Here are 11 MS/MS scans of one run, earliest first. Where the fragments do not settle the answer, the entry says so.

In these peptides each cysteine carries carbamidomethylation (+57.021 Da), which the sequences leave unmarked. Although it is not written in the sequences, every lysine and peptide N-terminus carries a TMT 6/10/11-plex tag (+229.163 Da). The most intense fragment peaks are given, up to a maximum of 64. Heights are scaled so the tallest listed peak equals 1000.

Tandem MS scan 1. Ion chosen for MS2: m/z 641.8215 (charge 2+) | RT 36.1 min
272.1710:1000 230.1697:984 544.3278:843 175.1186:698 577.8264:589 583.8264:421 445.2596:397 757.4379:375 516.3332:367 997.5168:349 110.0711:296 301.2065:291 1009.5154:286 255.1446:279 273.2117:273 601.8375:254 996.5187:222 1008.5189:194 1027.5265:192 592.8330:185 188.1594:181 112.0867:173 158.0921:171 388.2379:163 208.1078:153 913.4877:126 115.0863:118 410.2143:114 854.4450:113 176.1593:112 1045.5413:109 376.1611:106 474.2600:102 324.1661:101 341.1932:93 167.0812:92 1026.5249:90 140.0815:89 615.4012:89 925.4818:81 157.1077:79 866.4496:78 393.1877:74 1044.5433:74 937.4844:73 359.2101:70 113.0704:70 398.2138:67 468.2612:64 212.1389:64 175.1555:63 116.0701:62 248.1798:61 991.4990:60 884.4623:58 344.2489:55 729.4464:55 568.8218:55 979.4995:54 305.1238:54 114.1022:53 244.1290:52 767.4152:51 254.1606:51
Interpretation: ASGVVNSS(+79.97)PR
Confidence in the match: 0.98
Molecular formula: C47[13C]4H89N15[15N]O20P
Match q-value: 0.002
Taxon: Homo sapiens
Identified fragments: [(272.1710, "y2"), (230.1697, "tag ion"), (544.3278, "b4"), (175.1186, "y1"), (445.2596, "b3"), (757.4379, "b6"), (516.3332, "a4"), (301.2065, "b1"), (255.1446, "y2-NH3"), (273.2117, "a1"), (592.8330, "p-H3PO4²⁺"), (112.0867, "immonium R-NH3"), (158.0921, "y1-NH3"), (388.2379, "b2"), (913.4877, "b8-H3PO4"), (341.1932, "y3-H3PO4"), (157.1077, "y1-H2O"), (884.4623, "y9-H3PO4"), (729.4464, "a6"), (244.1290, "int(SGV)"), (254.1606, "y2-H2O")]

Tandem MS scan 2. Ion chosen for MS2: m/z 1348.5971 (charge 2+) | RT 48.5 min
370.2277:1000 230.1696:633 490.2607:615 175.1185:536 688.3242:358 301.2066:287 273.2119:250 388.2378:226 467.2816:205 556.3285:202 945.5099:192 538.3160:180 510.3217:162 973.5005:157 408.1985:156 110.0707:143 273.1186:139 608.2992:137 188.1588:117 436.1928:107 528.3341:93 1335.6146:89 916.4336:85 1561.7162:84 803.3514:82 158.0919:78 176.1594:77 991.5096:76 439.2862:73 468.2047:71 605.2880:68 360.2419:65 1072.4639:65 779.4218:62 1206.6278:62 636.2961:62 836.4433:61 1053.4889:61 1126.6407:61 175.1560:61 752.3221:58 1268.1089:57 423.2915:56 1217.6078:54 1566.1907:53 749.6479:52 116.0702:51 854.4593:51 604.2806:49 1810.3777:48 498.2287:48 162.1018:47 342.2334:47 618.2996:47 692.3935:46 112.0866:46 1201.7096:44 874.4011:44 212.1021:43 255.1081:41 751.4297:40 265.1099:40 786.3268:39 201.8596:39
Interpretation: AS(+79.97)PAPGSGHPEGPGAHLDM(+15.99)NSLDR with an M+1 precursor
Confidence in the match: 0.85
Other contenders: something unlisted, 0.15
Molecular formula: C106[13C]4H173N33[15N]O41PS
Taxon: Homo sapiens
Identified fragments: [(370.2277, "b2-H3PO4"), (230.1696, "tag ion"), (490.2607, "y4"), (175.1185, "y1"), (301.2066, "b1"), (273.2119, "a1"), (467.2816, "b3-H3PO4"), (538.3160, "b4-H3PO4"), (973.5005, "b9-H3PO4"), (110.0707, "immonium H"), (273.1186, "y2-NH3"), (608.2992, "a4"), (436.1928, "int(PGSGH)"), (158.0919, "y1-NH3"), (468.2047, "b2"), (779.4218, "b7-H3PO4"), (636.2961, "b4"), (836.4433, "b8-H3PO4"), (692.3935, "b6-H3PO4"), (112.0866, "immonium R-NH3"), (212.1021, "int(GPG)")]

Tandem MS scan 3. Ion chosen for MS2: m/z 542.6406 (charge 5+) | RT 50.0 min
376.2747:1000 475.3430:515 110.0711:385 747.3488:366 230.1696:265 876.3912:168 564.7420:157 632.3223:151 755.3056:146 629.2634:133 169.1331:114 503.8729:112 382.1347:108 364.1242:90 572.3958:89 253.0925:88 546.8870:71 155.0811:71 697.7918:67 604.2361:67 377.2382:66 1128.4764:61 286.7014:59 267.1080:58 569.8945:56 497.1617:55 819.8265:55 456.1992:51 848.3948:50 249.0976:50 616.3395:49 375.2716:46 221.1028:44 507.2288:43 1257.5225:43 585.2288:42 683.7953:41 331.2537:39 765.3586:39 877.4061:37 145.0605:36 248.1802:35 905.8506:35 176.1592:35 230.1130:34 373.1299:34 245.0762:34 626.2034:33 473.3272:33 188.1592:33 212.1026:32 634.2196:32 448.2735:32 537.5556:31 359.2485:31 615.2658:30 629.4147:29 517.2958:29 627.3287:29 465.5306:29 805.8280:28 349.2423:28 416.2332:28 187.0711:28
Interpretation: FAS(+79.97)DDEHDEHDENGATGPVK with an M+1 precursor
Confidence in the match: 0.90
Molecular formula: C105[13C]8H169N28[15N]2O45P
Taxon: Homo sapiens
Identified fragments: [(376.2747, "y1"), (475.3430, "y2"), (110.0711, "immonium H"), (747.3488, "b5-H3PO4"), (230.1696, "tag ion"), (876.3912, "b6-H3PO4"), (564.7420, "b8-H3PO4²⁺"), (632.3223, "b4-H3PO4"), (755.3056, "b11-H3PO4²⁺"), (629.2634, "b9-H3PO4²⁺"), (382.1347, "int(DEH)"), (364.1242, "int(DEH-H2O)"), (572.3958, "y3"), (253.0925, "int(HD)"), (155.0811, "int(GP)"), (697.7918, "b10-H3PO4²⁺"), (377.2382, "b1"), (1128.4764, "b8-H3PO4"), (286.7014, "y3²⁺"), (267.1080, "int(EH)"), (497.1617, "int(DDEH)"), (819.8265, "b12-H3PO4²⁺"), (249.0976, "int(EH-H2O)"), (507.2288, "b7-H3PO4²⁺"), (1257.5225, "b9-H3PO4"), (230.1130, "int(GAT)"), (245.0762, "int(DE)"), (212.1026, "int(GAT-H2O)"), (448.2735, "b2"), (359.2485, "y1-NH3"), (629.4147, "y4"), (517.2958, "b3-H3PO4"), (349.2423, "a1")]

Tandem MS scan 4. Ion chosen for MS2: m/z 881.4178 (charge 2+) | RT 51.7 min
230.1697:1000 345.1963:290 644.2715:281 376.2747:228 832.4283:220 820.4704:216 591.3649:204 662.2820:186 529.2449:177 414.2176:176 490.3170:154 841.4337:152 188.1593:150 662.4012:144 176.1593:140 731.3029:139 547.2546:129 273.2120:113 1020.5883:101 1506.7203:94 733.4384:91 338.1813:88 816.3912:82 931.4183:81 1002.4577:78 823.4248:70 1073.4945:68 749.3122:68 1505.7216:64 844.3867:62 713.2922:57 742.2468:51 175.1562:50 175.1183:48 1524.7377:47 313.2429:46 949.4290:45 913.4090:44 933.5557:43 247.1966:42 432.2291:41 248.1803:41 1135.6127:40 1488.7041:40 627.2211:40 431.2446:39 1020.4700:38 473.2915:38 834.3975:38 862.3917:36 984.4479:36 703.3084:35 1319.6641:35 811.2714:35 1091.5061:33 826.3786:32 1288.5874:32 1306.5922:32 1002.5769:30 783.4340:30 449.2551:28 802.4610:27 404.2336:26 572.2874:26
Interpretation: DS(+79.97)DDSISAATNK
Confidence in the match: 0.99
Molecular formula: C63[13C]8H119N16[15N]2O31P
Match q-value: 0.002
Taxon: Homo sapiens
Identified fragments: [(230.1697, "tag ion"), (345.1963, "b1"), (644.2715, "b4-H3PO4"), (376.2747, "y1"), (832.4283, "p-H3PO4²⁺"), (820.4704, "y6"), (591.3649, "y3"), (529.2449, "b3-H3PO4"), (414.2176, "b2-H3PO4"), (490.3170, "y2"), (662.4012, "y4"), (731.3029, "b5-H3PO4"), (1020.5883, "y8"), (733.4384, "y5"), (931.4183, "b7-H3PO4"), (1002.4577, "b8-H3PO4"), (1073.4945, "b9-H3PO4"), (844.3867, "b6-H3PO4"), (742.2468, "b4"), (933.5557, "y7"), (1135.6127, "y9"), (627.2211, "b3"), (473.2915, "y2-NH3"), (1319.6641, "y11-H3PO4"), (811.2714, "b5-H2O"), (1288.5874, "b11-H3PO4"), (1002.5769, "y8-H2O"), (802.4610, "y6-H2O")]

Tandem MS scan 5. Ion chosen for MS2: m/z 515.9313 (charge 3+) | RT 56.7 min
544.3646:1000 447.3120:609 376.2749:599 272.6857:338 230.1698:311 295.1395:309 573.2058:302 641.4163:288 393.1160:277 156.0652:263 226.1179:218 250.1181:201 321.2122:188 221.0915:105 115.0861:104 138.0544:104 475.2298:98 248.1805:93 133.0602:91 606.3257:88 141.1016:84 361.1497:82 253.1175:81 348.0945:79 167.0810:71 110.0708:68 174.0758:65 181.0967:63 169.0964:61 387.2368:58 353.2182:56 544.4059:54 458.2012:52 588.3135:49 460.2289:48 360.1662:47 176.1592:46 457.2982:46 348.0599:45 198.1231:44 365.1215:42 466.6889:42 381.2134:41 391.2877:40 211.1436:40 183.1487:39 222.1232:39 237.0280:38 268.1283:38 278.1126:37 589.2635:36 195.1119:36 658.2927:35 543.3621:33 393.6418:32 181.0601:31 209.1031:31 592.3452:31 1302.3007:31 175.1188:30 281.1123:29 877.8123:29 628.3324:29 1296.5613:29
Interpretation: no confident match

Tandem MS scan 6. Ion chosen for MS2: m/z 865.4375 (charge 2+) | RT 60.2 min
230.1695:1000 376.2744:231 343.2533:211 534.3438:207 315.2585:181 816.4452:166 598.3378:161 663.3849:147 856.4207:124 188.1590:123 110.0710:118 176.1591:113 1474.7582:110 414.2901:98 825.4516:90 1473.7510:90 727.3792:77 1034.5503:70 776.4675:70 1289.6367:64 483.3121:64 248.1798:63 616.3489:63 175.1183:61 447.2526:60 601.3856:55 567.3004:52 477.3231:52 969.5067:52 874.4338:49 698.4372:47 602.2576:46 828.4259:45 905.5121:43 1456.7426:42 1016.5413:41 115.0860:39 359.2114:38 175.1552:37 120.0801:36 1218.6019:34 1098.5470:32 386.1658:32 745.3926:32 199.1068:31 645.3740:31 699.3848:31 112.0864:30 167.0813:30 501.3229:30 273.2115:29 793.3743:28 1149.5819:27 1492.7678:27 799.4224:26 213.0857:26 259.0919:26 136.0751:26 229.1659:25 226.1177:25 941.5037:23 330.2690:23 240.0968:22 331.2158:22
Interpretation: IASDEEIQ(+0.98)GT(+79.97)K
Confidence in the match: 0.85
Other contenders: something unlisted, 0.15
Molecular formula: C65[13C]8H123N14[15N]2O29P
Taxon: Homo sapiens
Identified fragments: [(230.1695, "tag ion"), (376.2744, "y1"), (343.2533, "b1"), (315.2585, "a1"), (816.4452, "p-H3PO4²⁺"), (598.3378, "b4-H2O"), (414.2901, "b2"), (727.3792, "b5-H2O"), (1289.6367, "y10-H3PO4"), (483.3121, "b3-H2O"), (616.3489, "b4"), (969.5067, "b7-H2O"), (874.4338, "b6"), (1016.5413, "y7-H3PO4"), (1218.6019, "y9-H3PO4"), (1098.5470, "b8-H2O"), (745.3926, "b5"), (645.3740, "y4-H3PO4"), (501.3229, "b3")]

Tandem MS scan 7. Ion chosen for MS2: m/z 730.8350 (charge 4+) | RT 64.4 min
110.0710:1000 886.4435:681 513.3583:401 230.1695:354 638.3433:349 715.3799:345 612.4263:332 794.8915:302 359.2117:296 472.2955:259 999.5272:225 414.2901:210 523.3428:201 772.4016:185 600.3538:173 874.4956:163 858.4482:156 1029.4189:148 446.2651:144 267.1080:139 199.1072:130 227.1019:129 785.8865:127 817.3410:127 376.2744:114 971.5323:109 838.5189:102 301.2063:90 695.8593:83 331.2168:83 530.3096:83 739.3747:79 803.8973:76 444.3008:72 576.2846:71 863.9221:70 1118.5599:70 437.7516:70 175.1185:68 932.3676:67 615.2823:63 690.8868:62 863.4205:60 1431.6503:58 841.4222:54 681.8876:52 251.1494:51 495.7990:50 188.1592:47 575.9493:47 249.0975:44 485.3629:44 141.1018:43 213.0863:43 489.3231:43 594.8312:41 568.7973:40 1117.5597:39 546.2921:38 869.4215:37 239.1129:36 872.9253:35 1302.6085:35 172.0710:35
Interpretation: EIQN(+0.98)GNLHES(+79.97)DSES(+79.97)VPRDFK
Confidence in the match: 0.90
Molecular formula: C112[13C]8H190N30[15N]2O48P2
Taxon: Homo sapiens
Identified fragments: [(110.0710, "immonium H"), (886.4435, "b6"), (230.1695, "tag ion"), (638.3433, "y9-H3PO4²⁺"), (715.3799, "b4"), (359.2117, "b1"), (472.2955, "b2"), (999.5272, "b7"), (523.3428, "y2"), (772.4016, "b5"), (600.3538, "b3"), (874.4956, "y5-NH3"), (858.4482, "a6"), (446.2651, "y5²⁺"), (267.1080, "int(HE)"), (376.2744, "y1"), (971.5323, "a7"), (695.8593, "y10-H3PO4²⁺"), (331.2168, "a1"), (530.3096, "y7-H3PO4²⁺"), (444.3008, "a2"), (437.7516, "y5-NH3²⁺"), (251.1494, "int(LH)"), (495.7990, "y6²⁺"), (249.0975, "int(HE-H2O)"), (594.8312, "y8-H3PO4²⁺"), (568.7973, "b8²⁺"), (869.4215, "b6-NH3"), (239.1129, "int(HE-CO)"), (172.0710, "int(GN)")]

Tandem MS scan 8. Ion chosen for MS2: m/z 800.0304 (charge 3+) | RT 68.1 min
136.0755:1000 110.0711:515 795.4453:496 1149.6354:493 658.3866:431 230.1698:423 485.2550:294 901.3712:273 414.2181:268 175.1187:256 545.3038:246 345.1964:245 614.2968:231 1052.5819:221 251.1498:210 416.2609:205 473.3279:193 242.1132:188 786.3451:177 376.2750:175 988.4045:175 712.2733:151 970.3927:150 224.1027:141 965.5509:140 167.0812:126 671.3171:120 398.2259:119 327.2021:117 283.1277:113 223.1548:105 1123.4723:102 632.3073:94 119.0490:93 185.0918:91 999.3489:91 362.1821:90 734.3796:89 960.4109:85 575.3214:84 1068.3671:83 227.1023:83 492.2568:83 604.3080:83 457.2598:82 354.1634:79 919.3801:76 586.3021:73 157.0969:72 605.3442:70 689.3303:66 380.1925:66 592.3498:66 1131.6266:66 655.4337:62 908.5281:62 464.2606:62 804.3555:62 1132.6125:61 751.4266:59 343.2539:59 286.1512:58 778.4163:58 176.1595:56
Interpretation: DSAEGN(+0.98)DS(+79.97)YPSGIHLELQR
Confidence in the match: 0.90
Molecular formula: C95[13C]4H154N26[15N]O40P
Taxon: Homo sapiens
Identified fragments: [(136.0755, "immonium Y"), (110.0711, "immonium H"), (795.4453, "y6"), (1149.6354, "y10"), (658.3866, "y5"), (230.1698, "tag ion"), (485.2550, "b3-H2O"), (901.3712, "b7-H2O"), (414.2181, "b2-H2O"), (175.1187, "y1"), (545.3038, "y4"), (345.1964, "b1"), (614.2968, "b4-H2O"), (1052.5819, "y9"), (251.1498, "int(IH)"), (416.2609, "y3"), (242.1132, "int(PSG)"), (786.3451, "b6-H2O"), (988.4045, "b8-H3PO4"), (224.1027, "int(PSG-H2O)"), (965.5509, "y8"), (167.0812, "int(PS-H2O)"), (671.3171, "b5-H2O"), (398.2259, "y6²⁺"), (223.1548, "int(IH-CO)"), (632.3073, "b4"), (185.0918, "int(PS)"), (362.1821, "int(HLE-H2O)"), (575.3214, "y10²⁺"), (1068.3671, "b8-H2O"), (492.2568, "int(PSGIH)"), (919.3801, "b7"), (157.0969, "int(PS-CO)"), (689.3303, "b5"), (380.1925, "int(HLE)"), (1131.6266, "y10-H2O"), (908.5281, "y7"), (804.3555, "b6"), (1132.6125, "y10-NH3"), (286.1512, "y2-NH3"), (778.4163, "y6-NH3")]

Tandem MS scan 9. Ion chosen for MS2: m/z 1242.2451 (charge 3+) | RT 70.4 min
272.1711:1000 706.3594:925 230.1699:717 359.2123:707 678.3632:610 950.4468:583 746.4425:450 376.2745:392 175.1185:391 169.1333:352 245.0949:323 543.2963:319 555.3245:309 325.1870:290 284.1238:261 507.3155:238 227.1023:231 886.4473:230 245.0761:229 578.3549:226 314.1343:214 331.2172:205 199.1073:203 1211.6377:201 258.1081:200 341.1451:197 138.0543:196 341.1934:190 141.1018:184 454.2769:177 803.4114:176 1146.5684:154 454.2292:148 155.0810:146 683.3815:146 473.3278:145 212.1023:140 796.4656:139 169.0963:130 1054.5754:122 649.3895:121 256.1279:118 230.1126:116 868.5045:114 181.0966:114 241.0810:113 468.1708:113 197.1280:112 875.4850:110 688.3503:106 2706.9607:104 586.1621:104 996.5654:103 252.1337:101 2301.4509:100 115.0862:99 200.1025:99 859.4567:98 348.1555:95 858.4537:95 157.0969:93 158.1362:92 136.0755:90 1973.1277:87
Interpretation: EPSYPM(+15.99)PVQETQAPESPGENSEQALQTLS(+79.97)PR with an M+2 precursor
Confidence in the match: 0.75
Other contenders: EPSYPM(+15.99)PVQETQAPESPGEN(+0.98)SEQALQTLS(+79.97)PR with an M+1 precursor, 0.10; something unlisted, 0.15
Taxon: Homo sapiens
Identified fragments under the best match: [(272.1711, "y2"), (706.3594, "b4"), (230.1699, "tag ion"), (359.2123, "b1"), (678.3632, "a4"), (950.4468, "b6"), (175.1185, "y1"), (543.2963, "b3"), (555.3245, "y5-H3PO4"), (325.1870, "int(PVQ)"), (284.1238, "int(PGE)"), (886.4473, "b6-CH4SO"), (314.1343, "int(PES)"), (331.2172, "a1"), (1211.6377, "y11-H3PO4"), (341.1934, "y3-H3PO4"), (454.2769, "y4-H3PO4"), (803.4114, "b5"), (1146.5684, "b8"), (454.2292, "int(PVQE)"), (683.3815, "y6-H3PO4"), (796.4656, "y7-H3PO4"), (688.3503, "b4-H2O"), (348.1555, "int(PSY)"), (136.0755, "immonium Y")]

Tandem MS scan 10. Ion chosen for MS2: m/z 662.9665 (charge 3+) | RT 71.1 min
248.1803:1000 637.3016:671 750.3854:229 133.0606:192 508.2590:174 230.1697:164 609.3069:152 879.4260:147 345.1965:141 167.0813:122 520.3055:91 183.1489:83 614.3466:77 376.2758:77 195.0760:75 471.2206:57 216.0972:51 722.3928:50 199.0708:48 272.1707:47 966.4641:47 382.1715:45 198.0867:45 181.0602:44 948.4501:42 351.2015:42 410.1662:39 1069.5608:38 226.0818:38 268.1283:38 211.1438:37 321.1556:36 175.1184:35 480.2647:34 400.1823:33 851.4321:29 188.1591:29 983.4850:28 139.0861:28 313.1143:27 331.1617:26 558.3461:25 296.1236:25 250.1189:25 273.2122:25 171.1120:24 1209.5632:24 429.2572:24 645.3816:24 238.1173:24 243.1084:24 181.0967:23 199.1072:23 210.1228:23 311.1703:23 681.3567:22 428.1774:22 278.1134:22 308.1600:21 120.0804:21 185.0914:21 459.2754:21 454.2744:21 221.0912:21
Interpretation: DYEIESQNPLAS(+79.97)PTN
Confidence in the match: 0.95
Molecular formula: C79[13C]4H129N19[15N]O34P
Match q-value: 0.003
Taxon: Homo sapiens
Identified fragments: [(637.3016, "b3"), (750.3854, "b4"), (133.0606, "y1"), (508.2590, "b2"), (230.1697, "tag ion"), (609.3069, "a3"), (879.4260, "b5"), (345.1965, "b1"), (183.1489, "int(PL-CO)"), (471.2206, "y5-H3PO4"), (216.0972, "y2-H2O"), (722.3928, "a4"), (966.4641, "b6"), (948.4501, "b6-H2O"), (211.1438, "int(PL)"), (480.2647, "a2"), (400.1823, "y4-H3PO4"), (851.4321, "a5"), (331.1617, "y3"), (171.1120, "int(PT-CO)"), (243.1084, "int(QN)"), (181.0967, "int(PT-H2O)"), (199.1072, "int(PT)"), (681.3567, "y7-H3PO4")]

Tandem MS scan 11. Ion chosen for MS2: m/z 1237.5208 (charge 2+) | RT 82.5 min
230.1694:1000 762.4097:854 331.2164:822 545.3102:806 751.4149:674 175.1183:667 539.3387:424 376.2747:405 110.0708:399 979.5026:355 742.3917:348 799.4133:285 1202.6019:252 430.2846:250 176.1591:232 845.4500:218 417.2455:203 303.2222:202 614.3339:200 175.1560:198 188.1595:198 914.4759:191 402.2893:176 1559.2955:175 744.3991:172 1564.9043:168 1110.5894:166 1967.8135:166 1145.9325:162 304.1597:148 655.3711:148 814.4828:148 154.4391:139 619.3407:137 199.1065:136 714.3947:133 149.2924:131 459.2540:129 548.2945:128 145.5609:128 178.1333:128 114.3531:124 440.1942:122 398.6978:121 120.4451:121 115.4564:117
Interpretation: TVDS(+79.97)QGPT(+79.97)PVCT(+79.97)PTFLER
Confidence in the match: 0.95
Molecular formula: C94[13C]4H160N24[15N]O41P3S
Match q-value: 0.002
Taxon: Homo sapiens
Identified fragments: [(230.1694, "tag ion"), (762.4097, "y6"), (331.2164, "b1"), (545.3102, "b3"), (175.1183, "y1"), (742.3917, "b5-H3PO4"), (799.4133, "b6-H3PO4"), (430.2846, "b2"), (845.4500, "y7-H3PO4"), (417.2455, "y3"), (303.2222, "a1"), (614.3339, "b4-H3PO4"), (402.2893, "a2"), (744.3991, "y6-H2O"), (304.1597, "y2"), (199.1065, "int(PT)")]

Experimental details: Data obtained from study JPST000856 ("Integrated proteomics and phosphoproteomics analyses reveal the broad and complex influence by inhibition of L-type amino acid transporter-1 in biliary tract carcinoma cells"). Organism(s): Homo sapiens. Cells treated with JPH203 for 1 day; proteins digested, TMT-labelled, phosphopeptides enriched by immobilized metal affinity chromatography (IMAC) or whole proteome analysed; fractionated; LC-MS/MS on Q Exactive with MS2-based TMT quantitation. The sample: strain: KKU-100; material: biliary tract cancer cells; extract: IMAC phosphopeptide enrichment. The proteins underwent trypsin digestion. Spectrometer: Q Exactive.